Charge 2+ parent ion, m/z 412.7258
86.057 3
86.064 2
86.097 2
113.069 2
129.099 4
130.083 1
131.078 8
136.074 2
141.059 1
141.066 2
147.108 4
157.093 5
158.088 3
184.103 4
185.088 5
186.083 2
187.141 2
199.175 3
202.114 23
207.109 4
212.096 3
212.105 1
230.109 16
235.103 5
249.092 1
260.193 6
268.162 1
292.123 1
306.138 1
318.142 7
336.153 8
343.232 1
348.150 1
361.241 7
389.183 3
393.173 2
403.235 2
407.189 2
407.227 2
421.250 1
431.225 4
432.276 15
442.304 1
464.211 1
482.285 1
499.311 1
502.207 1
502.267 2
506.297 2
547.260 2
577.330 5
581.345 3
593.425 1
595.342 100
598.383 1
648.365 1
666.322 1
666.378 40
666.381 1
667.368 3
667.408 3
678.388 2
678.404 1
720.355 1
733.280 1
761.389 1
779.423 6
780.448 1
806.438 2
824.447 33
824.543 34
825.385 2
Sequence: (+57.02)-TAYATIK - 80% / something else - 20%
Neutral mass: 823.437 Da
Fragment matches: y5 = 595.342; parent = 824.447; a2 = 202.114; b2 = 230.109; y4 = 432.276; a1 = 131.078; int YAT = 336.153; y3 = 361.241; int YAT-H2O = 318.142; y2 = 260.193; y5-H2O = 577.330; immonium L/I = 86.097; int AYAT = 407.189; b3 = 393.173; immonium Y = 136.074; y3-H2O = 343.232; y6-H2O = 648.365; b2-H2O = 212.105; b4 = 464.211; y6 = 666.381; y1-NH3 = 130.083

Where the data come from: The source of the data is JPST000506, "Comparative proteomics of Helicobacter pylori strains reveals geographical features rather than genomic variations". Conditions of this sample: organism: Helicobacter pylori. The digestion used trypsin.